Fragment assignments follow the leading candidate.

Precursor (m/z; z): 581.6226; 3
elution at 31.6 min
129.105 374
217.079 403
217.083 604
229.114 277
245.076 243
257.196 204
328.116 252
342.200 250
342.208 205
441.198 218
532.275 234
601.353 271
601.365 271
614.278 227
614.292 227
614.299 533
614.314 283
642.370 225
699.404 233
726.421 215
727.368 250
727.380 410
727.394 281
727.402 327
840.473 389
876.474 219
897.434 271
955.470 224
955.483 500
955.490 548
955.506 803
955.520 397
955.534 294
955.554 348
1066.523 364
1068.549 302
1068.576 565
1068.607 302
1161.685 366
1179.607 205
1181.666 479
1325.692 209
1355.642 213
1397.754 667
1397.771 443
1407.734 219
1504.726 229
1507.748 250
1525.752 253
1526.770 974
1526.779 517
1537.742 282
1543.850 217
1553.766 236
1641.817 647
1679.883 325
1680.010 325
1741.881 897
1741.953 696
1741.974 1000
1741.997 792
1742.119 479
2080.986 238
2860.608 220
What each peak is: 217.08 b2 | 328.12 b3-H2O | 342.20 int IID | 614.30 y5 | 727.38 y6 | 840.47 y7 | 955.49 y8 | 1068.58 y9 | 1181.67 y10 | 1397.75 y12 | 1526.78 y13 | 1641.82 y14
Suggested sequence: TDEDTIIDIITHRSN, 99%
PTMs: none
Calculated monoisotopic mass: 1741.8483 Da
Share of listed intensity explained: 25%
Bond coverage: 9 of 14
Observed mass: 1741.846 Da

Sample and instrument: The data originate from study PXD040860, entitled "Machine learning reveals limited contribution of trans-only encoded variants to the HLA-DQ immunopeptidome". The material is from Homo sapiens. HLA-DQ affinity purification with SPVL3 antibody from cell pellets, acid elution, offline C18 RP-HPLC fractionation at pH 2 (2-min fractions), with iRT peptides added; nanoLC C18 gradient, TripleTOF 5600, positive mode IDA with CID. The sample: run type: fraction series; strain: IHW09072; material: HLA-homozygous B lymphoblastoid cells; medium: RPMI with 15% fetal bovine serum and sodium pyruvate; extract: HLA-DQ-bound peptides (SPVL3 antibody affinity eluate); fraction: RP-HPLC fraction 24. The analysis was done without digesting the sample with a protease. The instrument used was TripleTOF 5600.